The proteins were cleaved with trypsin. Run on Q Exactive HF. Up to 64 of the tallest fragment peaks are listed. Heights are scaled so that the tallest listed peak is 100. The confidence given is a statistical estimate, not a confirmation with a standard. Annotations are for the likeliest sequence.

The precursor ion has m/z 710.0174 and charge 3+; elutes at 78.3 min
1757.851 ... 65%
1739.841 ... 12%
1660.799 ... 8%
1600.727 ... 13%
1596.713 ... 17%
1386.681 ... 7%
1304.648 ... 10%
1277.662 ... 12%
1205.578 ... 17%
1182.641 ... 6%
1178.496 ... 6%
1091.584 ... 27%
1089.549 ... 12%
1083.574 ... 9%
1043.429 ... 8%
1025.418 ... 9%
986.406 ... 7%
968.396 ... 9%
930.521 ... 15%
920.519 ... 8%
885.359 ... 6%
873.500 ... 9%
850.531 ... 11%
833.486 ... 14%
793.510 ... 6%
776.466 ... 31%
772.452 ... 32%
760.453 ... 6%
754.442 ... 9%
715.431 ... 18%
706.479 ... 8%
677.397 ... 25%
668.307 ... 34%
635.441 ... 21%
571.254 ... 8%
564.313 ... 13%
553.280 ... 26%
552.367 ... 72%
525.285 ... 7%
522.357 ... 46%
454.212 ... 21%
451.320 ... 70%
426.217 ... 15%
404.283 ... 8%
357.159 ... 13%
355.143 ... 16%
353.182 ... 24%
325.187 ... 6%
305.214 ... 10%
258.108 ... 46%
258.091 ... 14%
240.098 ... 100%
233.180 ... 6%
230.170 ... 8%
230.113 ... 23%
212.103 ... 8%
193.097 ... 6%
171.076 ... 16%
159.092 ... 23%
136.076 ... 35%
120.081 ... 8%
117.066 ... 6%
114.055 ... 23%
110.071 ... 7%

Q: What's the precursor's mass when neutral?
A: A neutral mass of 2127.030 Da follows from (m/z − 1.00728) × 3.

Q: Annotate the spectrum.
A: 451.320 y1 +K[TMTpro] | 552.367 y2 +T | 715.431 y3 +Y | 772.452 y4 +G | 873.500 y5 +T | 930.521 y6 +G | 1205.578 y8 +DC[Carbamidomethyl] | 1304.648 y9 +V | 1660.799 y12 +PC[Carbamidomethyl]V | 1757.851 y13 +P | 114.055 b1 +[Acetyl]-A | 171.076 b2 +G | 258.108 b3 +S | 754.442 y4-H2O | 1386.681 y10-NH3 | 1739.841 y13-H2O | 240.098 b3-H2O | 353.182 b4-H2O | 230.113 a3 | 258.091 internal PC[Carbamidomethyl] | 355.143 internal PPC[Carbamidomethyl] | 357.159 internal PC[Carbamidomethyl]V | 454.212 internal PPC[Carbamidomethyl]V | 553.280 internal PPC[Carbamidomethyl]VV | 571.254 internal PC[Carbamidomethyl]VVD | 668.307 internal PPC[Carbamidomethyl]VVD | 136.076 imm Y | 305.214 whole tag

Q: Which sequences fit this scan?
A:
#1 [Acetyl]-AGSLPPC[Carbamidomethyl]VVDC[Carbamidomethyl]GTGYTK[TMTpro], probability 0.99

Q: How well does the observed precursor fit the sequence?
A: Taking 710.0173 as the calculated m/z, the error equals +0.1 ppm.

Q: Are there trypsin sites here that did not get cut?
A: No missed cleavages.

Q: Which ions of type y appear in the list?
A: y1, y2, y3, y4, y5, y6, y8, y9, y12 and y13.